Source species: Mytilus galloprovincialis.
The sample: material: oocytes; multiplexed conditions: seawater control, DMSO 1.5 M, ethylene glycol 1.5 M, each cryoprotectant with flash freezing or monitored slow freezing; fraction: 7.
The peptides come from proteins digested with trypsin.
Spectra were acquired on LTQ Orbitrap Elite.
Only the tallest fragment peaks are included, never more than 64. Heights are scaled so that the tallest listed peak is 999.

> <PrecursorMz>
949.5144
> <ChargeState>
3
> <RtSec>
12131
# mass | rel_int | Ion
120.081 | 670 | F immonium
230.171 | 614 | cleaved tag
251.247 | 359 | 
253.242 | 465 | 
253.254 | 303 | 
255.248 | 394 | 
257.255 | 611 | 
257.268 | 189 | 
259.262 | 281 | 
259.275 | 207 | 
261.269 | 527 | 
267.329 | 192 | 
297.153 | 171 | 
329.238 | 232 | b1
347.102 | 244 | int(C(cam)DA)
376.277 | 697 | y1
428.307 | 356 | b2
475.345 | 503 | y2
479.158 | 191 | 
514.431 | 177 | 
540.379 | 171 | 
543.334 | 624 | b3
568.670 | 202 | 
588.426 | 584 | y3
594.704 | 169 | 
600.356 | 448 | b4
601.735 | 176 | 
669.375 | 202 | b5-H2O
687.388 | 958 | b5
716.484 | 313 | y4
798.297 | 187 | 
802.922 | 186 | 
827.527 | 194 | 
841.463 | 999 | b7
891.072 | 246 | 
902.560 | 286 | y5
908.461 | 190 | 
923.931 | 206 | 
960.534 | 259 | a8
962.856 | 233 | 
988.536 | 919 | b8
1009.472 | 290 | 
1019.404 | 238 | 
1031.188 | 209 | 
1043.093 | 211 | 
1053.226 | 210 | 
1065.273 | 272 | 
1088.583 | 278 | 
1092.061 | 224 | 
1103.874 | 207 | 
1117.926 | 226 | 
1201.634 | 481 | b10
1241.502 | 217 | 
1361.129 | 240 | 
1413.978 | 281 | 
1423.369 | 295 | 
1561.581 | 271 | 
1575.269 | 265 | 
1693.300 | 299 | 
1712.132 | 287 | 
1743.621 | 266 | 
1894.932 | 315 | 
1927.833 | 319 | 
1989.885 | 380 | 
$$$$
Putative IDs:
#1 (tmt)-VVN(deam)GSPGFVNLC(cam)DALNGWQLVK(tmt) | 99%
Modified residues: a TMT 6/10/11-plex tag on the N-terminus, deamidation on N3, carbamidomethylation on C12 and a TMT 6/10/11-plex tag on K22
Formula: C123[13C]8H206N30[15N]2O36S
Monoisotopic mass: 2845.5202 Da
Error: +0.4 ppm
Share of listed intensity explained: 44%
Cleavages seen: 13 of 21
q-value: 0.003
Precursor neutral mass: 2845.521 Da
Order not fixed by the main ion series: P6-G7, V9-N10, L11-G17